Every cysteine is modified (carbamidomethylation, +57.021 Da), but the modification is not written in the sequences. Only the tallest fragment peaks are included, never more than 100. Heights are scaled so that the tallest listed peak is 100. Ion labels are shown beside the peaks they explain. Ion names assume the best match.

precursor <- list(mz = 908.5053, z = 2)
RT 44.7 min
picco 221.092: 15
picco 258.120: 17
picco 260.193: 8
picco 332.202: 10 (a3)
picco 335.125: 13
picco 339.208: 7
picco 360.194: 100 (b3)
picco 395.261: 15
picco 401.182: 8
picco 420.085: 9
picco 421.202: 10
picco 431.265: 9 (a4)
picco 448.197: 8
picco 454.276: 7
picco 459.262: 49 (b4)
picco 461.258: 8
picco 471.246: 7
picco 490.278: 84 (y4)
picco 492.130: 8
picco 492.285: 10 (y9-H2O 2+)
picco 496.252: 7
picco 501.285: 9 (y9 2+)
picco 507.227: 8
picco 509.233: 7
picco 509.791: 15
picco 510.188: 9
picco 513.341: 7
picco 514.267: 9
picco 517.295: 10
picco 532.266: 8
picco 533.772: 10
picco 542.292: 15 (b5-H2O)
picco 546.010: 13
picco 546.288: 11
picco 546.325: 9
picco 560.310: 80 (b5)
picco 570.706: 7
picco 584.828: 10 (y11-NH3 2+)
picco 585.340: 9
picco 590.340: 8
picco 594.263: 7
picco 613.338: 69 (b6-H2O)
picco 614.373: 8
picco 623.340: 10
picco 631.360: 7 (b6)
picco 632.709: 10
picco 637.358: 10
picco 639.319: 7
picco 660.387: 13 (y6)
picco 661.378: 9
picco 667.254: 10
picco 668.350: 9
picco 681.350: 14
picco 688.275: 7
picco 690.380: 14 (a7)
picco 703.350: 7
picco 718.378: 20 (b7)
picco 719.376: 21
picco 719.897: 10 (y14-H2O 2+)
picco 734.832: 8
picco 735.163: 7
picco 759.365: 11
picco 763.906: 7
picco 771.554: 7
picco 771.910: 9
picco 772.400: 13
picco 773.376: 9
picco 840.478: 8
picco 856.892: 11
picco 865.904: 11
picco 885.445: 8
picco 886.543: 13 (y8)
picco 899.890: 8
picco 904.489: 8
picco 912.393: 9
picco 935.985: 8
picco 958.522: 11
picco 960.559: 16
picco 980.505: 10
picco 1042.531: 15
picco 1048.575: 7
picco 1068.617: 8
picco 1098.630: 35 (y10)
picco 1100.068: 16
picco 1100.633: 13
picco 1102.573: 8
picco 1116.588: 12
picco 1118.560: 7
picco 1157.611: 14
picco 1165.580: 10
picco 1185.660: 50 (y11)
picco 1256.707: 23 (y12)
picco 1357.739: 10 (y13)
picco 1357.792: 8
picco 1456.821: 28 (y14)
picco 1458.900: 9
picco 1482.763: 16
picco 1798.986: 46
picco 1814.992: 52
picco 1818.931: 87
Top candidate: M[Oxidation]VIVTASPDLIVAPFAR [99%]
Backbone bonds with an ion: 9 of 16; Organism: Caulobacter vibrioides; Residues the ladder does not order: M1-I3, V12-A13, P14-R17

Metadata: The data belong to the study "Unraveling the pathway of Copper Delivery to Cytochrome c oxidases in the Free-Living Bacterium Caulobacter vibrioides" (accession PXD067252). The biological material was derived from Caulobacter vibrioides NA1000. Recorded for this sample: strain: NA1000; material: whole cells. Proteins were subjected to digestion with trypsin. For these measurements the instrument was timsTOF Pro.